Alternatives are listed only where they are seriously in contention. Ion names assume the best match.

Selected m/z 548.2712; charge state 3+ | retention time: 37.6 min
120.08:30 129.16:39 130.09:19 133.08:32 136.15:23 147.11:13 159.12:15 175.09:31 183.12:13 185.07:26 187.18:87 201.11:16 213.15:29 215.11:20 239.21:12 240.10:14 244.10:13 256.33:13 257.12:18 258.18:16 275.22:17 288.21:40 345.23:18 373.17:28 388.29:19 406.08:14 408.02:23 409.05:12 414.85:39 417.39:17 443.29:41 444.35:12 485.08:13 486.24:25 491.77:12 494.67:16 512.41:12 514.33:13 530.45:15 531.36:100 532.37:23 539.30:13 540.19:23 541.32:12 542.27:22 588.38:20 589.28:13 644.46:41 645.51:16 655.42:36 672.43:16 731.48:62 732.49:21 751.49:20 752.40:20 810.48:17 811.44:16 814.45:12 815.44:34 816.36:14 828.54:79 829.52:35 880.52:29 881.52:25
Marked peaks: 175.09 [y1+ +R]; 288.21 [y2+ +I]; 417.39 [y3+ +E]; 531.36 [y4+ +N]; 644.46 [y5+ +I]; 731.48 [y6+ +S]; 828.54 [y7+ +P]; 414.85 [y7++]; 129.16 [b2++ +KQ]; 443.29 [b3+ +W]; 655.42 [b5+ +PD]; 815.44 [b6+ +C(cam)]; 514.33 [y4-NH3+]; 239.21 [b2-H2O+]; 512.41 [a4+]; 159.12 [W immonium]; 444.35 [b3+ M+1]; 532.37 [y4+ M+1]; 645.51 [y5+ M+1]; 732.49 [y6+ M+1]; 816.36 [b6+ M+1]; 829.52 [y7+ M+1]
Possible identities:
1. KQWPDC(cam)PSINEIR (0.99)
Elemental formula: C71H111N21O22S
Theoretical neutral mass: 1641.7933 Da
Backbone bonds with an ion: 10 of 12
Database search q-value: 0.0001
Protein match: Peptidase C1A papain C-terminal domain-containing protein (A0A913WWU2)
Order not fixed by the main ion series: K1-Q2, P4-D5

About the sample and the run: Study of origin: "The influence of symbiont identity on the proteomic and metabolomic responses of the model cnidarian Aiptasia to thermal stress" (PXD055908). Species of origin: Exaiptasia diaphana. Experimental condition: material: host tissue fraction (symbionts removed). Cleavage enzyme: trypsin. Acquisition: HCD on Orbitrap Fusion Lumos. Fragment masses are of low resolution, good to about 0.5 m/z.